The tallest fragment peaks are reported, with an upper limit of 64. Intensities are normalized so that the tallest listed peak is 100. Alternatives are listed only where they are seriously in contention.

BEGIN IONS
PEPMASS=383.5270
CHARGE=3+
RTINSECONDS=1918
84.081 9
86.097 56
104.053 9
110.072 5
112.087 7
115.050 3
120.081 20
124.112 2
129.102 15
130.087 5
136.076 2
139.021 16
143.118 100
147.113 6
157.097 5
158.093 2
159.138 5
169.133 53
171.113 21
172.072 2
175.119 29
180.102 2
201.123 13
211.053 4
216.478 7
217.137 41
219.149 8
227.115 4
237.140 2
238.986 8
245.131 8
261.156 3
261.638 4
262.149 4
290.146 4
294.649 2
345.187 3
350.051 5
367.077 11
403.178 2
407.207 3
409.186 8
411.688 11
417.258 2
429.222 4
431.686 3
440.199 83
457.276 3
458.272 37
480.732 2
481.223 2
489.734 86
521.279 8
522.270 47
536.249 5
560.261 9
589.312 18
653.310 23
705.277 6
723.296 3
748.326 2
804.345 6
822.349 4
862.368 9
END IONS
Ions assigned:
y1: 175.119
y2: 290.146
y7^2+: 411.688
y8^2+: 440.199
y9^2+: 489.734
b2: 171.113
y1-NH3: 158.093
y3-NH3: 429.222
y4-NH3: 560.261
y6-NH3: 748.326
y7-NH3^2+: 403.178
y8-NH3: 862.368
y8-NH3^2+: 431.686
y9-H2O^2+: 480.732
y9-NH3^2+: 481.223
a2: 143.118
internal GG: 115.050
internal VG-CO: 129.102
internal VG: 157.097
internal GGG: 172.072
imm L/I: 86.097
imm M: 104.053
imm R-NH3: 112.087
Likeliest peptide: GIVGGGMMRDR [near certain]
Elemental formula: C45H81N17O14S2
Intensity explained: 52%
Protein: Ras GTPase-activating protein-binding protein 2 (G3bp2, P97379)

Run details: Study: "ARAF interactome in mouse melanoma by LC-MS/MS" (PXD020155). The sample was obtained from Mus musculus. Experimental condition: strain: NRAS-mutated mouse melanoma cells; material: cultured melanoma cells; medium: HAM F-12 with 10% fetal bovine serum; extract: anti-ARAF immunoprecipitation, on-bead tryptic digest. enzyme=trypsin. Setup: Q Exactive HF-X, HCD.